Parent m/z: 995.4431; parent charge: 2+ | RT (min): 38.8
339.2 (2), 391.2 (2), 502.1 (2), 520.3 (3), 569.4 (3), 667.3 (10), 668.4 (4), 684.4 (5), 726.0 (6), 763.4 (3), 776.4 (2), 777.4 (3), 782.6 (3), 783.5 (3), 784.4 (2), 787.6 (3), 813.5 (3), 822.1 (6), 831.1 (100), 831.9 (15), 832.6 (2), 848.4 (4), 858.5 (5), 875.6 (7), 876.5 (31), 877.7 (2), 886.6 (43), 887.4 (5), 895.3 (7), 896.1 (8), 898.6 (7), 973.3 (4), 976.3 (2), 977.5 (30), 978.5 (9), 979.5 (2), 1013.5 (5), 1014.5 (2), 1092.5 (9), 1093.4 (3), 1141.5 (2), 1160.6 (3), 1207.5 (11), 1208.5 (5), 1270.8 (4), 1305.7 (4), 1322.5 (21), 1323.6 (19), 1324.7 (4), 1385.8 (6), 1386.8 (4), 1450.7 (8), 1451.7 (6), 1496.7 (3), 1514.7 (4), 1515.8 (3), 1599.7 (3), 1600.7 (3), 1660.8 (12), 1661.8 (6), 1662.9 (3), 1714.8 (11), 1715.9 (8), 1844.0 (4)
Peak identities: 391.2 is y3 | 520.3 is y4 | 667.3 is y5 | 726.0 is y11++ | 782.6 is y12++ | 783.5 is b7 | 831.1 is y13++ | 886.6 is y14-H2O++ | 898.6 is b8 | 977.5 is y7 | 978.5 is y7 iso1 | 1013.5 is b9 | 1014.5 is b9 iso1 | 1092.5 is y8 | 1093.4 is y8 iso1 | 1160.6 is b10 | 1207.5 is y9 | 1208.5 is y9 iso1 | 1305.7 is b11-H2O | 1322.5 is y10 | 1450.7 is y11 | 1451.7 is y11 iso1 | 1599.7 is b13 | 1600.7 is b13 iso1 | 1660.8 is y13 | 1661.8 is y13 iso1 | 1714.8 is b14 | 1715.9 is b14 iso1 | 1844.0 is b15
Best candidate: TVEPLKDDDFYFEDEK
Confidence in the match: fairly confident, 90%
Also possible: none close
Mods: none; Molecular formula: C90H128N18O33; Monoisotopic mass: 1988.8891 Da; Share of listed intensity explained: 65%; Bonds covered: 13 of 15; From protein: Ribonucleoside-diphosphate reductase subunit beta (nrdF, P50621); Order not shown by the fragments: T1-E3

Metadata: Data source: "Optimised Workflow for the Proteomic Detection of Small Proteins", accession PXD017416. The sample was prepared from Bacillus subtilis subsp. subtilis str. 168. Sample details: strain: 168 trp+; material: cells (intracellular proteins); extract: Lys-C digest; method: LTQ Orbitrap Elite, CID. The method of fragmentation was CID. Fragment masses are of low resolution, good to about 0.5 m/z.